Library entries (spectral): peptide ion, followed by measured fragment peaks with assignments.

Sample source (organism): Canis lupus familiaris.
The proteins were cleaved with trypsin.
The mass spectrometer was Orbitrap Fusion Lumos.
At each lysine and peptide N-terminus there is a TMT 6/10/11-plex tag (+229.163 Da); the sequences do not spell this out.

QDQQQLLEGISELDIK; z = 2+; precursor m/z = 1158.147
107.407; 6
132.712; 6
135.481; 7
151.091; 7
151.519; 7
178.295; 8
213.280; 8
227.956; 8
230.170; 64 "cleaved tag"
266.159; 8
282.560; 7
322.566; 10
330.234; 12 "a1"
358.228; 23 "b1"
376.276; 50 "y1"
456.661; 10
464.636; 10
473.256; 77 "b2"
489.360; 100 "y2"
535.112; 9
540.175; 9
601.316; 20 "b3"
604.389; 19 "y3"
701.380; 10 "a4"
717.470; 20 "y4"
729.374; 35 "b4"
746.399; 10
823.255; 10
829.443; 12
834.395; 10
846.513; 12 "y5"
857.433; 53 "b5"
933.545; 29 "y6"
970.517; 46 "b6"
1083.599; 23 "b7"
1104.654; 13
1212.643; 17 "b8"
1232.687; 16 "y9"
1346.785; 11
1827.931; 10
2298.268; 10
Assignment confidence: 0.99